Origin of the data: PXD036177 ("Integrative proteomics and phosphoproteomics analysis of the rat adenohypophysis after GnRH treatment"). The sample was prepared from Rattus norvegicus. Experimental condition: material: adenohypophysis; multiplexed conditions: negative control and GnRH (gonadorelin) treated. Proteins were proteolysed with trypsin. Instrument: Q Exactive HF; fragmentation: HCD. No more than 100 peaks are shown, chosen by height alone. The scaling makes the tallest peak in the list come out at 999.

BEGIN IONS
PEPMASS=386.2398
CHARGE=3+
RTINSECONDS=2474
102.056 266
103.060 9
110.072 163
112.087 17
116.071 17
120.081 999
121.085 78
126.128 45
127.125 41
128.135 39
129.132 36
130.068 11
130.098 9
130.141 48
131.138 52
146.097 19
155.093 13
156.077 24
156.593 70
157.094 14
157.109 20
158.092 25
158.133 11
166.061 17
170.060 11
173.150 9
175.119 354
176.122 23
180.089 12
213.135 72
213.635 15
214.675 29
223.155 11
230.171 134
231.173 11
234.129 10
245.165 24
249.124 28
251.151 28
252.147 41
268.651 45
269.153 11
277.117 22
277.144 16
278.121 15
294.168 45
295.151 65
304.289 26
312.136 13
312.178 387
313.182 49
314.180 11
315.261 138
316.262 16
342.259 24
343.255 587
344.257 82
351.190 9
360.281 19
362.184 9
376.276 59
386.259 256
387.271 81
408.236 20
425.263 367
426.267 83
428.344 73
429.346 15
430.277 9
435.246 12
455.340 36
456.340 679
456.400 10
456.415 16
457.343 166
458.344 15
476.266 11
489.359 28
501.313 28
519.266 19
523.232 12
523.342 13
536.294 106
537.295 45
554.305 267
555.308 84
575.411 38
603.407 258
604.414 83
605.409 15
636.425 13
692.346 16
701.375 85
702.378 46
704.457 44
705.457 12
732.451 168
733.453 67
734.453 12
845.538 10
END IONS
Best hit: [TMT6plex]-LIFEIHR
Probability correct: 0.99
Mods: a TMT 6/10/11-plex tag on the N-terminus
Explained intensity: 87%
Bond coverage: 6 of 6
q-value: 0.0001
From protein: Putative pre-mRNA-splicing factor ATP-dependent RNA helicase DHX32 (Dhx32, A6HX39)
Location: 269-275
Taxon: Rattus norvegicus
Ion assignments:
102.056,imm E
103.060,imm E M+1
110.072,imm H
112.087,imm R-NH3
120.081,imm F
121.085,imm F M+1
126.128,tag reporter
127.125,tag reporter
128.135,tag reporter
129.132,tag reporter
130.141,tag reporter
131.138,tag reporter
156.593,y2^2+
157.094,y2^2+ M+1
157.109,y1-H2O
158.092,y1-NH3
175.119,y1
176.122,y1 M+1
213.135,y3^2+
213.635,y3^2+ M+1
223.155,int. IH-CO
230.171,whole tag
231.173,whole tag M+1
249.124,int. FE-CO
251.151,int. IH
268.651,y4-H2O^2+
269.153,y4-H2O^2+ M+1
277.117,int. FE
294.168,y2-H2O
295.151,y2-NH3
312.178,y2
313.182,y2 M+1
315.261,a1
316.262,a1 M+1
343.255,b1
344.257,b1 M+1
351.190,y5^2+
408.236,y3-NH3
425.263,y3
426.267,y3 M+1
428.344,a2
429.346,a2 M+1
456.340,b2
457.343,b2 M+1
458.344,b2 M+2
536.294,y4-H2O
537.295,y4-H2O M+1
554.305,y4
555.308,y4 M+1
575.411,a3
603.407,b3
604.414,b3 M+1
701.375,y5
702.378,y5 M+1
704.457,a4
705.457,a4 M+1
732.451,b4
733.453,b4 M+1
734.453,b4 M+2
845.538,b5